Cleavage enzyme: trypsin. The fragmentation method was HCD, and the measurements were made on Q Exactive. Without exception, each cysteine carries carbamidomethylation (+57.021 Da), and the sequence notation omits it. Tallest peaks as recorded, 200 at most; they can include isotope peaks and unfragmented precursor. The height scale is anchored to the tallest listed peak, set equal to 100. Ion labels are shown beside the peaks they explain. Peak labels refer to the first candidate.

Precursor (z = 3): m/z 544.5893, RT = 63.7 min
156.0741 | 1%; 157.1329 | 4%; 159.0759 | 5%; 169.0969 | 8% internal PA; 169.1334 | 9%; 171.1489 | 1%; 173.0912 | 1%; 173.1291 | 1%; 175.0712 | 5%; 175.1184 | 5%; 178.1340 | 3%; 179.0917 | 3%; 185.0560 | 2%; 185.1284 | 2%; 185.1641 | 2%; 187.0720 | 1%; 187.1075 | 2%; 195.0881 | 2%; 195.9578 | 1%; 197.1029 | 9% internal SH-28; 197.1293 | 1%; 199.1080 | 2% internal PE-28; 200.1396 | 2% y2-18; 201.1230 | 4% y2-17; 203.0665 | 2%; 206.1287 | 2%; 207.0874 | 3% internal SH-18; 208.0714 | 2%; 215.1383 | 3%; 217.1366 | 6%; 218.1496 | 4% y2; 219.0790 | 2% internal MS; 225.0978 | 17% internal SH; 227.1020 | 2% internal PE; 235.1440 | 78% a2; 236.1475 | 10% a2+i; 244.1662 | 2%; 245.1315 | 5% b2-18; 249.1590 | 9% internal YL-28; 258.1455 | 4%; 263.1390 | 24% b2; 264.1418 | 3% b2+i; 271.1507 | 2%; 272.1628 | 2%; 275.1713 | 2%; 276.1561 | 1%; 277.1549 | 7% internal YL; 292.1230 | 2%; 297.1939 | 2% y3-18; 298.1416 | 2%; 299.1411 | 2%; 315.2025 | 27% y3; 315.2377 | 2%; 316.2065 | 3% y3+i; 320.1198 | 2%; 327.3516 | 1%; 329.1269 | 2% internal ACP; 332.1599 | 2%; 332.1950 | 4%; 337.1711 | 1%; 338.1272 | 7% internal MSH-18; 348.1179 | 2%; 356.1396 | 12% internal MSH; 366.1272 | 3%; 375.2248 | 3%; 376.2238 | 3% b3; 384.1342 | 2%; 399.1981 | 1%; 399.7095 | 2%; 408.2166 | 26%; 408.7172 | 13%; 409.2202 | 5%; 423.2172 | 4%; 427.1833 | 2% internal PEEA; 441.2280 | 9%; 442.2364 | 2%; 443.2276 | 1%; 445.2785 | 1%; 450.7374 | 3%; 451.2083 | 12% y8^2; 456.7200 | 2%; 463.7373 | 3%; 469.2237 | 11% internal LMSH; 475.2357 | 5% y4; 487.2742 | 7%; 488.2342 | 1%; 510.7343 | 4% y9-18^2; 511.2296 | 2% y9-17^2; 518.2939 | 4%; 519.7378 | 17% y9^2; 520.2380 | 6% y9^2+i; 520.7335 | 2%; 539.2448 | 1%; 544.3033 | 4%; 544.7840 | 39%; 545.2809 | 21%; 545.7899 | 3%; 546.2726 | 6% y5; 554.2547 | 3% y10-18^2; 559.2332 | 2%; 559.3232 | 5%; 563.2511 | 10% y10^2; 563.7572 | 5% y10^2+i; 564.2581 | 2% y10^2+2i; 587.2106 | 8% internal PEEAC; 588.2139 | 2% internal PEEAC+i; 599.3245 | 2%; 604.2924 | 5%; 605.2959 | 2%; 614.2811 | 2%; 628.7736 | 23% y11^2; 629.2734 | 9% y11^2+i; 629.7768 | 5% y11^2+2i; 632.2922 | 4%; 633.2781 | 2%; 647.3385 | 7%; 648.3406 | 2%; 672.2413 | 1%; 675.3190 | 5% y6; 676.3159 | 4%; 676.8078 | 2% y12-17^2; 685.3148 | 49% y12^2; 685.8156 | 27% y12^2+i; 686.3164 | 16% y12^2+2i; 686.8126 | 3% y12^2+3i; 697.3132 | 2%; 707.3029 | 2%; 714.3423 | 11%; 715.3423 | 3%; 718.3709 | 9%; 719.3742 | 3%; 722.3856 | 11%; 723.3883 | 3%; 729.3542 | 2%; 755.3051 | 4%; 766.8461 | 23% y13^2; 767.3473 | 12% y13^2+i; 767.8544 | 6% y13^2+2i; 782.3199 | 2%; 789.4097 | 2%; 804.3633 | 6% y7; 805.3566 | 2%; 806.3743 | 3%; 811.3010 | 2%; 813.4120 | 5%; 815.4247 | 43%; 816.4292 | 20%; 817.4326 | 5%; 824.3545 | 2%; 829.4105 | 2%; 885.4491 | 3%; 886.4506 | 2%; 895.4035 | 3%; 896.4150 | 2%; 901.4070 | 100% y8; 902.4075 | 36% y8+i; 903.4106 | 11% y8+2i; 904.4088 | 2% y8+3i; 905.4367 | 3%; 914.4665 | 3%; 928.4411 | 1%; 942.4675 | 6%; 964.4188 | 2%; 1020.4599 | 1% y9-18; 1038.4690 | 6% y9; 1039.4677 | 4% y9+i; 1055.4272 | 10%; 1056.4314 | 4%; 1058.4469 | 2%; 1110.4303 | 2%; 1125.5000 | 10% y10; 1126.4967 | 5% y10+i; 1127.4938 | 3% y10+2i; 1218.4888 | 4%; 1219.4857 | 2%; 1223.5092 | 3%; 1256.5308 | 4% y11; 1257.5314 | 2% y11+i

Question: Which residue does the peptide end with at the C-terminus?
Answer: It is lysine (K).

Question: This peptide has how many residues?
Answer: The peptide is 14 residues long.

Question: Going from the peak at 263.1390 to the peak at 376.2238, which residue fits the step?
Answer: gap=113.0848; residue=leucine or isoleucine (L/I); residue mass=113.0841

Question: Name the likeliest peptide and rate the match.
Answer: VYLMSHPEEACPAK
How sure: confident, 99%